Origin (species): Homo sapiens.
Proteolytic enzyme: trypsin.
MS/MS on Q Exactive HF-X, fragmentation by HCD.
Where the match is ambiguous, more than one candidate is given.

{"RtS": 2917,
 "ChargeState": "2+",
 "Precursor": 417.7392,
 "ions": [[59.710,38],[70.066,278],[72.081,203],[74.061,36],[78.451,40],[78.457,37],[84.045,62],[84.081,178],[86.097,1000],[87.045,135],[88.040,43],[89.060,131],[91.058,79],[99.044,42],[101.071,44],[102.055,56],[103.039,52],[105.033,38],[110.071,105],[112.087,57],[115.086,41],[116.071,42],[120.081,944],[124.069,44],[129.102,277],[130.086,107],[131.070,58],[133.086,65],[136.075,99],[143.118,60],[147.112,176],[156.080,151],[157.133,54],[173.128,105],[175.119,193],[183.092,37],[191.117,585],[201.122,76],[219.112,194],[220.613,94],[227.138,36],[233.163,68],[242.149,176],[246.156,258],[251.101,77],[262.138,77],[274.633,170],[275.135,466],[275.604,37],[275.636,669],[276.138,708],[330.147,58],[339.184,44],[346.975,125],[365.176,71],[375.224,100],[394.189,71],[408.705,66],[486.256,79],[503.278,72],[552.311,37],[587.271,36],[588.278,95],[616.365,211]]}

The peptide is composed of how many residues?
7 residues in total.

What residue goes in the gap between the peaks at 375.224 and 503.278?
It works out to 128.054, which fits glutamine (Q) (residue mass 128.059).

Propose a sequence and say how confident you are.
1. AFLQLDK 99%

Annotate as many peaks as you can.
y1 147.112, y2 262.138, y3 375.224, y4 503.278, y5 616.365, b2 219.112, y1-H2O 129.102, y1-NH3 130.086, y4-NH3 486.256, a2 191.117, Imm-Q-NH3 84.045, Imm-K-NH3 84.081, Imm-L/I 86.097, Imm-D 88.040, Imm-Q 101.071, Imm-F 120.081

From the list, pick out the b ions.
b2.

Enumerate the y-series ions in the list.
y1, y2, y3, y4 and y5.

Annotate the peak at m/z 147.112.
The peak at m/z 147.112 is assigned to y1, which represents the last residue (K), charge 1+.